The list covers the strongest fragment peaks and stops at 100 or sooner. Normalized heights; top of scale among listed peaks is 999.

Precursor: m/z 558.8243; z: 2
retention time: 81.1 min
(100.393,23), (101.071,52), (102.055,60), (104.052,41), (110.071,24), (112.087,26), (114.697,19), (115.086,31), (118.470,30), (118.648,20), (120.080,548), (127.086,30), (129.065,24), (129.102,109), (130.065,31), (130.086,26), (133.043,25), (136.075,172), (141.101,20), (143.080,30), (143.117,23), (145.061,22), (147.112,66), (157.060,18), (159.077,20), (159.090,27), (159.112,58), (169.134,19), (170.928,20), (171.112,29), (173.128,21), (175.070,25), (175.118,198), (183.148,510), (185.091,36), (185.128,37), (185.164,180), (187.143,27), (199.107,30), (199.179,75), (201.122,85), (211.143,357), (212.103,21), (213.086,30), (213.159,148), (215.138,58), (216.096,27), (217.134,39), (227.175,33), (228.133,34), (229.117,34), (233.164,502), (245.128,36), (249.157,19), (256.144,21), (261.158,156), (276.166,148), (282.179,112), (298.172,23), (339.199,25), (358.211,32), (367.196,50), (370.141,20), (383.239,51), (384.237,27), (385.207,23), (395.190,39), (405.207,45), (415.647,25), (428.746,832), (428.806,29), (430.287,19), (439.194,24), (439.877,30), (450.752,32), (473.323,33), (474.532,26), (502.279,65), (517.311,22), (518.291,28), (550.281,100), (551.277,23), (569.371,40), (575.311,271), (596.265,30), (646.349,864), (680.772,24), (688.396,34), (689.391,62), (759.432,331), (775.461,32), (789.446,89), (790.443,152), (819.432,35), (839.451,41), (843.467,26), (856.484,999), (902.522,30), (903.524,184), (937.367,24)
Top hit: IFPLAGLETR
Reliability: high, 99%
Next best: none
Precursor error: +0.1 ppm; Backbone bonds with an ion: 9 of 9; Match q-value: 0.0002; Order not shown by the fragments: none
Annotated peaks: 175.118: y(1) +R | 276.166: y(2) +T | 405.207: y(3) +E | 518.291: y(4) +L | 575.311: y(5) +G | 646.349: y(6) +A | 759.432: y(7) +L | 856.484: y(8) +P | 428.746: y(8)^2 | 502.279: y(9)^2 +F | 261.158: b(2) +IF | 358.211: b(3) +P | 839.451: y(8)-NH3 | 233.164: a(2) | 101.071: int. AG-CO | 129.065: int. AG | 143.117: int. GL-CO | 171.112: int. GL | 183.148: int. PL-CO | 185.128: int. LA | 211.143: int. PL | 217.134: int. FP-CO | 245.128: int. FP | 282.179: int. PLA | 339.199: int. PLAG | 102.055: Imm-E | 112.087: Imm-R-NH3 | 120.080: Imm-F

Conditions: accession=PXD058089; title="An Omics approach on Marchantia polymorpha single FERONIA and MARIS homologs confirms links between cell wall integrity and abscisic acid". The sample is from Marchantia polymorpha. Conditions of this sample: run type: fraction series; material: thallus with rhizoids; pooled conditions: Tak-1, Tak-2, Mpfer-1, Mpmri-1; extract: strong cation exchange fractionation; fraction: SCX fraction 7. Digest: trypsin. Fragmentation by HCD; spectra measured on Q Exactive Plus.